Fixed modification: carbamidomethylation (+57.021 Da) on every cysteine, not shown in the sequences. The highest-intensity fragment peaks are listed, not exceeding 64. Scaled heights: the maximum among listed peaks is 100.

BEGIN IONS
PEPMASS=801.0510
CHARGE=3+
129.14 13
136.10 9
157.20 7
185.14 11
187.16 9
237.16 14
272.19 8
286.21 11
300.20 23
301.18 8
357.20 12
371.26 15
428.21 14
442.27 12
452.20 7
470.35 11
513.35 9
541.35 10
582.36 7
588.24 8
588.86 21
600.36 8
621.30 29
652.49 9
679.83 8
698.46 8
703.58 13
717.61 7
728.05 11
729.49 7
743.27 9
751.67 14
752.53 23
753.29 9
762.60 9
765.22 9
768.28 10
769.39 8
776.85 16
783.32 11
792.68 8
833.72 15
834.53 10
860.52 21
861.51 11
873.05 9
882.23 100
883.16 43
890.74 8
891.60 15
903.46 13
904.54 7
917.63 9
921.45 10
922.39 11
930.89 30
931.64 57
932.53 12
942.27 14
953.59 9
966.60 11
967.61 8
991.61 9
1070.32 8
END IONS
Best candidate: LADVAAPPGGPPPPHS(ph)PYSGPPSR
Posterior probability: 95%
Alternative assignments: LADVAAPPGGPPPPHSPY(ph)SGPPSR (confidence 5%)
Localization is not certain.
Molecular formula: C105H158N29O34P
Calculated monoisotopic mass: 2400.1264 Da
Error: +2.0 ppm
Share of listed intensity explained: 45%
From protein: SRC kinase signaling inhibitor 1 (SRCIN1, Q9C0H9)
Taxon: Homo sapiens
Measured neutral mass: 2400.131 Da
Residues whose order the peaks leave open: L1-A2, V4-A5, P8-G10, P11-S16, P17-Y18, S19-P22, S23-R24
Ions assigned, assuming the first:
* 600.36 = y6
* 860.52 = y8
* 776.85 = y14^2
* 588.86 = y17^3
* 930.89 = y18^2
* 966.60 = y19^2
* 185.14 = b2
* 300.20 = b3
* 470.35 = b5
* 541.35 = b6
* 1070.32 = b22^2
* 917.63 = y19-H3PO4^2
* 452.20 = b5-H2O
* 762.60 = b16-H2O^2
* 272.19 = a3
* 371.26 = a4
* 442.27 = a5
* 621.30 = y18^3 or b7-NH3
* 728.05 = y14-H3PO4^2 or y13^2
* 833.72 = y16^2 or y17-H3PO4^2
* 882.23 = y17^2 or y18-H3PO4^2
* 136.10 = Y immonium
* 861.51 = y8 13C

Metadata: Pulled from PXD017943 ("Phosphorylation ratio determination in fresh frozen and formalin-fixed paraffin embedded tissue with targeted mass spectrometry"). The analysed material came from Homo sapiens. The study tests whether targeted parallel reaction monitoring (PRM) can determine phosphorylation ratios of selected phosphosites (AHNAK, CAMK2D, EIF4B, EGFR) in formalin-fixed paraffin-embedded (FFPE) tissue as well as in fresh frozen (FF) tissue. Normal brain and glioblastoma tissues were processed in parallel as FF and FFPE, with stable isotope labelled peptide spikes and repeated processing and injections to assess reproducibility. Recorded for this sample: material: fresh frozen brain tissue; clinical group: normal brain. Data were collected on Orbitrap Fusion Lumos. Low-resolution MS/MS; allow 0.5 m/z on fragment masses.